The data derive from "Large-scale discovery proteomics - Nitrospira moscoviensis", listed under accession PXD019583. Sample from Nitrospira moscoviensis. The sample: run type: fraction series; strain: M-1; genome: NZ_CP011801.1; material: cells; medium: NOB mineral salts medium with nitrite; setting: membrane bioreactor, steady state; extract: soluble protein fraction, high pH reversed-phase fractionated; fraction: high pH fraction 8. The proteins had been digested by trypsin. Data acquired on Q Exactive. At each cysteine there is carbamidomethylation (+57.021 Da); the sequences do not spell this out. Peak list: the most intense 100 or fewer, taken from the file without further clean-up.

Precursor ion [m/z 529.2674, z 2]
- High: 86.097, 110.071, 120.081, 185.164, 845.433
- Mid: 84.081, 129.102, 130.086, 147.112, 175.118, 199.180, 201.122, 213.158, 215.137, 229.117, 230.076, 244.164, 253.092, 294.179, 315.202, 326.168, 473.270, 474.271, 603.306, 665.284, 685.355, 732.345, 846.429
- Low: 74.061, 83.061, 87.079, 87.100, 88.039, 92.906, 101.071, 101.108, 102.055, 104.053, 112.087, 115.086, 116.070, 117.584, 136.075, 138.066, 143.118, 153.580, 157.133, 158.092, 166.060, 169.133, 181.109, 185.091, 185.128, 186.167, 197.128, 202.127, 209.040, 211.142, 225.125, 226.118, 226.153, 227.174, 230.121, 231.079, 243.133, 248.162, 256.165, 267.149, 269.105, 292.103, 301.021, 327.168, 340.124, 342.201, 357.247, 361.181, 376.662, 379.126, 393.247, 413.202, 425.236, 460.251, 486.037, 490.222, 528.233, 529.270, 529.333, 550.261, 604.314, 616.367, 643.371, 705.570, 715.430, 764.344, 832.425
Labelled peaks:
147.11  y(1)
294.18  y(2)
393.25  y(3)
253.09  b(2)
340.12  b(3)
550.26  b(5)
665.28  b(6)
129.10  y(1)-H2O
130.09  y(1)-NH3
529.27  parent(2+)
326.17  internal PLD
413.20  internal DSPL
425.24  internal PLDV
84.08  immonium K-NH3
86.10  immonium L/I
88.04  immonium D
101.11  immonium K
110.07  immonium H
120.08  immonium F
87.10  immonium L/I M+1
Putative IDs: {"HDSPLDVFK": 0.99}
PTMs: none
Monoisotopic mass: 1056.5240 Da
Matched intensity: 44%
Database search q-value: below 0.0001
Measured neutral mass: 1056.520 Da
Probably mixed in: VILELEGER, 2+, precursor 529.30. Ions: y(1) 175.12, b(2) 213.16, y(3) 361.18, y(4) 490.22, y(5) 603.31, y(6) 732.35, y(7) 845.43